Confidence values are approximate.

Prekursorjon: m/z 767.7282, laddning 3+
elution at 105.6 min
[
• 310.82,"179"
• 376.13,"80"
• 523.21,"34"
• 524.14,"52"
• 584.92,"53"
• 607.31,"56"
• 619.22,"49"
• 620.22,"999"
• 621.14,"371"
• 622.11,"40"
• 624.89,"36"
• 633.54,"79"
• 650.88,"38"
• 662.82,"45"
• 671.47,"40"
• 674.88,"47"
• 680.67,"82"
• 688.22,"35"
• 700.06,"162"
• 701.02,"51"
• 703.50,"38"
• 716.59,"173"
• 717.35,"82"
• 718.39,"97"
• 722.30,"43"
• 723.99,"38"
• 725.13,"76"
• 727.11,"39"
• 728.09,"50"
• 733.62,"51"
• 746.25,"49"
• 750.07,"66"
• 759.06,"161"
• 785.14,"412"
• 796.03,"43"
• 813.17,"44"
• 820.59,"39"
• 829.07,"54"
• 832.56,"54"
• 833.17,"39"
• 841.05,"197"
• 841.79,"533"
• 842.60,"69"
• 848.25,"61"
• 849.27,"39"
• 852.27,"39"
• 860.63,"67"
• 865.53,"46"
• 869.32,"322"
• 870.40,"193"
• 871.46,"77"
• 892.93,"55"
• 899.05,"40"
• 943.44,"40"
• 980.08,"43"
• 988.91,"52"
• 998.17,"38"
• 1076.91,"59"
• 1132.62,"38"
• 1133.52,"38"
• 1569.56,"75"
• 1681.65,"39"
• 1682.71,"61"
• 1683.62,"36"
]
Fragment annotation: y1 +K[TMT6plex] 376.13 | y2 +F 523.21 | y3 +P 620.22 | y3++ 310.82 | y11++ 716.59 | b3 +[TMT6plex]-TLY 607.31 | b4 +D 722.30 | b5 +F 869.32 | b10++ 662.82 | b12++ +ED 785.14 | b13 +L 1681.65 | b13++ 841.79 | b11-H2O++ 718.39 | y3 isotope 621.14 | b5 isotope 870.40
Possible sequences:
1. [TMT6plex]-TLYDFPGN[Deamidated]DAEDLPFK[TMT6plex]	good
Formula: C101[13C]8H159N19[15N]2O33; Calculated mass: 2300.1618 Da; Mass error: +0.4 ppm; Explained intensity: 56%; Cleavages seen: 8 of 15; Species: Homo sapiens; Residues the ladder does not order: T1-Y3, P6-A10, E11-D12

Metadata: The sample under study is from Homo sapiens. The sample: strain: WM3918; material: melanoma cells; genotype: CRKL overexpression; extract: anti-V5 immunoprecipitation; multiplexed groups: V5-tagged CRKL bait (6 replicates) and untagged CRKL control (5 replicates). Proteolytic enzyme: trypsin. Fragmentation: CID; instrument: Orbitrap Fusion Lumos. MS2 resolution: low (0.5 m/z tolerance).